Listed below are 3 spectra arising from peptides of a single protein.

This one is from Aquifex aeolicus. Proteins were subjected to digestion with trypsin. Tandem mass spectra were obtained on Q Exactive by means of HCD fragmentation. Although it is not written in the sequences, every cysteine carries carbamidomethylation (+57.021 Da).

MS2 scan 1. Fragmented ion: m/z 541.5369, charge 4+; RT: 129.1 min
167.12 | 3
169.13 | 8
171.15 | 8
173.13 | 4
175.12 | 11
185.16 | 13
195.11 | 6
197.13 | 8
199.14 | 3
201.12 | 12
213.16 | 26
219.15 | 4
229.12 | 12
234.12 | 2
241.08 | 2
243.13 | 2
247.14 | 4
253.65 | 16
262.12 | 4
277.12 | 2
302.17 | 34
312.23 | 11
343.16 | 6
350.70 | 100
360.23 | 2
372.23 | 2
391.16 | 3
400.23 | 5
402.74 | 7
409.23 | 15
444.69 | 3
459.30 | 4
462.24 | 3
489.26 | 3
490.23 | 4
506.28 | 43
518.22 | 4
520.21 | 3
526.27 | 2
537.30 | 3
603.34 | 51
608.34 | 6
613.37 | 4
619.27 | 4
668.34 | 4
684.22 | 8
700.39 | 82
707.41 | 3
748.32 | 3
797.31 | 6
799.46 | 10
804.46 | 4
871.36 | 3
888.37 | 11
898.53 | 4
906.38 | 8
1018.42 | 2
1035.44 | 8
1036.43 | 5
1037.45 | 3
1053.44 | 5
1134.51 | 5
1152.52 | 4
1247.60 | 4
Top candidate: VENFEEGTFVLVVPPPPHR (confidence 0.99)
Peak identities: 350.70 y6++, 700.39 y6+, 603.34 y5+, 506.28 y4+, 302.17 y5++, 213.16 internal-VL, 253.65 y4++, 409.23 y3+, 185.16 internal-VL-CO, 201.12 a2+, 229.12 b2+, 175.12 y1+, 312.23 internal-VLV, 888.37 b8-H2O+, 799.46 y7+, 197.13 internal-VP, 1035.44 b9-H2O+, 169.13 internal-VP-CO, 171.15 internal-VV-CO, 906.38 b8+, 343.16 b3+, 195.11 internal-PP, 1134.51 b10-H2O+, 1036.43 b9-NH3+, 400.23 y7++, 247.14 internal-FV, 262.12 internal-NF, 219.15 internal-FV-CO, 490.23 b4+, 459.30 internal-FVLV, 1152.52 b10+, 898.53 y8+, 619.27 b5+, 1247.60 b11-H2O+, 167.12 internal-PP-CO, 462.24 a4+, 489.26 y4-NH3+, 748.32 b6+, 391.16 internal-ENF, 520.21 internal-ENFE, 199.14 internal-VV, 277.12 internal-FE, 360.23 internal-FVL, 234.12 internal-NF-CO, 526.27 internal-PPPPH

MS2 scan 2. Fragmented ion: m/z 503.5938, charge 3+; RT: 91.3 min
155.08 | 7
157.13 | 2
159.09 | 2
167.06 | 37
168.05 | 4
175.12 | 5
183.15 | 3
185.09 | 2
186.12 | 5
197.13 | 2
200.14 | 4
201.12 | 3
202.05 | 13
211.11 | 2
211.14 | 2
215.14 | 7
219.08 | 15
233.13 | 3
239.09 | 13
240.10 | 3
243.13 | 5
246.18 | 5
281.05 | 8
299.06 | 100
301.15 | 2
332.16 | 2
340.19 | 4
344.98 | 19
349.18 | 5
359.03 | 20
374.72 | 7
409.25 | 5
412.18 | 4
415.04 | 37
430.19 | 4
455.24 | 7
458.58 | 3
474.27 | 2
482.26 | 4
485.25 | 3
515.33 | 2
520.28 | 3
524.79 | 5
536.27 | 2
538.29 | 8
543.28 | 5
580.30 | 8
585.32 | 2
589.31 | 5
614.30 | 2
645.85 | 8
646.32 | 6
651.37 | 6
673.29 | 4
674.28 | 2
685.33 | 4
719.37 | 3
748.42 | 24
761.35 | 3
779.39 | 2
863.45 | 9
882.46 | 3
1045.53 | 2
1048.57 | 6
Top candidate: AM[+15.9949]IEGKDPLEYVK (confidence 0.99)
Peak identities: 748.42 y6+, 219.08 b2+, 863.45 y7+, 580.30 y10-H2O++, 538.29 y4+, 645.85 y11++, 374.72 y6++, 155.08 b2-CH4SO+, 1048.57 y9+, 646.32 b6+, 651.37 y5+, 246.18 y2+, 409.25 y3+, 589.31 y10++, 524.79 y9++, 482.26 precursor-CH4SO+++, 340.19 internal-PLE, 430.19 internal-EGKD, 520.28 y4-H2O+, 761.35 b7+, 719.37 y12++, 301.15 internal-GKD, 332.16 b3+

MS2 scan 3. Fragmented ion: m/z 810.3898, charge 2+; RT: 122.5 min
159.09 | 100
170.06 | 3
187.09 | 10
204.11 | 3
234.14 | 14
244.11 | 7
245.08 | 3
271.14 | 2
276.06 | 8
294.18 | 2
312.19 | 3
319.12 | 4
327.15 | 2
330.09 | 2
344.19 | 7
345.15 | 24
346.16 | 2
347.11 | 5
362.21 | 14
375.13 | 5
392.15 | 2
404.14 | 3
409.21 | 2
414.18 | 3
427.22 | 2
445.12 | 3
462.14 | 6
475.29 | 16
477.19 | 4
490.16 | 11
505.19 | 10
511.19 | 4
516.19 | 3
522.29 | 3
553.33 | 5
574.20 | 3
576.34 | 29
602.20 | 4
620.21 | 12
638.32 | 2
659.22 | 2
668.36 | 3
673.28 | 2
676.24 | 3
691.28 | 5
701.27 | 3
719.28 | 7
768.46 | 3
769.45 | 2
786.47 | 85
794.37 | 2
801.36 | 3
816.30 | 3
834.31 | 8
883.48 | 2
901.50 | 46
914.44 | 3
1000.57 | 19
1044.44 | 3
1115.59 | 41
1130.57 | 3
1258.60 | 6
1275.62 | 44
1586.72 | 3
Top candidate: TGWCDVDPITLQSK (confidence 0.99)
Peak identities: 159.09 Imm-W, 786.47 y7+, 901.50 y8+, 1275.62 y11+, 1115.59 y10+, 576.34 y5+, 345.15 b3+, 1000.57 y9+, 475.29 y4+, 234.14 y2+, 620.21 b5+, 490.16 internal-CDVD, 505.19 b4+, 276.06 internal-CD, 834.31 b7+, 344.19 y3-H2O+, 719.28 b6+, 244.11 internal-GW, 462.14 internal-WCD, 375.13 internal-CDV, 691.28 a6+, 553.33 internal-PITLQ, 602.20 b5-H2O+, 477.19 a4+, 312.19 internal-PIT, 768.46 y7-H2O+, 816.30 b7-H2O+, 701.27 b6-H2O+, 404.14 internal-GWC, 1044.44 b9+, 638.32 y11++, 883.48 y8-H2O+, 294.18 internal-PIT-H2O, 769.45 y7-NH3+, 427.22 internal-DPIT, 327.15 b3-H2O+

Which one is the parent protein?
Flavocytochrome C sulfide dehydrogenase (dhsU, O66598).

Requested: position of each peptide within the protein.
VENFEEGTFVLVVPPPPHR (185-203), TGWCDVDPITLQSK (308-321), AMIEGKDPLEYVK (359-371).

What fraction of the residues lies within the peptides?
Coverage = 46/436 residues = 11%.